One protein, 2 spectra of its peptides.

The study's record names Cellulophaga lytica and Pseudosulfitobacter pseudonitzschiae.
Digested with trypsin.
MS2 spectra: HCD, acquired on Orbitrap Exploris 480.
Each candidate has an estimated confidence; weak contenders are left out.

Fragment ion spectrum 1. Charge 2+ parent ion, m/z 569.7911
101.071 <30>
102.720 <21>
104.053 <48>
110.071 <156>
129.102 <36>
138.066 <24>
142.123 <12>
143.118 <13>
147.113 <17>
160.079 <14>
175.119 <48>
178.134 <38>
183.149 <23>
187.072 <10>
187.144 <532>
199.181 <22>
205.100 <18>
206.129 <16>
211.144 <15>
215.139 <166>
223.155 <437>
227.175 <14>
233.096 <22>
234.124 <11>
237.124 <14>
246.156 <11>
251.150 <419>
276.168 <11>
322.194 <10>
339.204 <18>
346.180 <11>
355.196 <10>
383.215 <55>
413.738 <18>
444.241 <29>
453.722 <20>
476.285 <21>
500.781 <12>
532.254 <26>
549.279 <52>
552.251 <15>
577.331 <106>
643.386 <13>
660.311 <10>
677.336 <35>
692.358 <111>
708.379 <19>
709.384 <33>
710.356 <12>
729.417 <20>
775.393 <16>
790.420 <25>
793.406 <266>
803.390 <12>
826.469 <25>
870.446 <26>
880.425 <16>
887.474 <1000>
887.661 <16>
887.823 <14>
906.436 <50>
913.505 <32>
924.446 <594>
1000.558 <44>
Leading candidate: TIMTDTTVTR, probability 99%
Fragment matches: 104.053 = imm. M, 175.119 = y1, 187.144 = a2, 205.100 = internal MT-28, 215.139 = b2, 233.096 = internal MT, 276.168 = y2, 346.180 = b3, 453.722 = y8-18^2, 476.285 = y4, 577.331 = y5, 692.358 = y6, 775.393 = y7-18, 793.406 = y7, 906.436 = y8-18, 924.446 = y8
Another precursor seems to contribute: HLPIQPNYR [z=2] - 251.150 = b2, 549.279 = y4, 677.336 = y5, 790.420 = y6, 887.474 = y7, 1000.558 = y8

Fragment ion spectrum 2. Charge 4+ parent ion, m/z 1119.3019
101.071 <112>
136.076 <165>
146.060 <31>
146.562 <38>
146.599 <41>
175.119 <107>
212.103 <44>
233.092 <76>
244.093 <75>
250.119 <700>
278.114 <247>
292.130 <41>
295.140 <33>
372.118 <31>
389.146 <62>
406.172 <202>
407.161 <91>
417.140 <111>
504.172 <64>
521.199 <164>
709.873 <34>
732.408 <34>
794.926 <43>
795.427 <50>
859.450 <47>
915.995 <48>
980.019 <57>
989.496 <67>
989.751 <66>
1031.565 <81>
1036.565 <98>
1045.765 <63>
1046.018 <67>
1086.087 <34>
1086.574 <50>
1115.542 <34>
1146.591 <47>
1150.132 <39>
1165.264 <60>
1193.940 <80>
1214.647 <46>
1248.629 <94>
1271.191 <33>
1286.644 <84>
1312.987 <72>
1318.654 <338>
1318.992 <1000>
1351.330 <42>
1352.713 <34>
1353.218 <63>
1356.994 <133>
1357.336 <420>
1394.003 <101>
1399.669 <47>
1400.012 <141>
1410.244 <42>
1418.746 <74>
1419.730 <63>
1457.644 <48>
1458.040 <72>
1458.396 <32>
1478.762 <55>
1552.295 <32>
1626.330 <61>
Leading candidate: NYQDPNYSLEFFHDYLEQVLQLEAVGSKDWLTNKVDR, probability 99%
Fragment matches: 101.071 = imm. Q, 136.076 = imm. Y, 175.119 = y1, 212.103 = internal PN, 244.093 = internal QD, 250.119 = a2, 278.114 = b2, 292.130 = internal YQ, 389.146 = b3-17, 406.172 = b3, 504.172 = b4-17, 521.199 = b4, 709.873 = y12^2, 732.408 = y6, 794.926 = y14^2, 795.427 = y14^2 M+1, 859.450 = y15^2, 915.995 = y16^2, 980.019 = y17^2, 1031.565 = y8, 1036.565 = y18^2, 1086.087 = y19^2, 1146.591 = y9, 1150.132 = y20^2, 1193.940 = y30^3, 1214.647 = y21^2, 1271.191 = y22^2, 1318.654 = y33^3, 1318.992 = y33^3 M+1, 1352.713 = y23^2, 1353.218 = y23^2 M+1, 1356.994 = y34^3, 1357.336 = y34^3 M+1, 1410.244 = y24^2, 1418.746 = y12, 1478.762 = y25^2, 1552.295 = y26^2

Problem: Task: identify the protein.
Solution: Phosphoribosylformylglycinamidine synthase (purL, F0RIM6, Cellulophaga lytica).

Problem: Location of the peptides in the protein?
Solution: TIMTDTTVTR (570-579), NYQDPNYSLEFFHDYLEQVLQLEAVGSKDWLTNKVDR (580-616).

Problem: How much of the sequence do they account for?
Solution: 47/1231 residues (4%).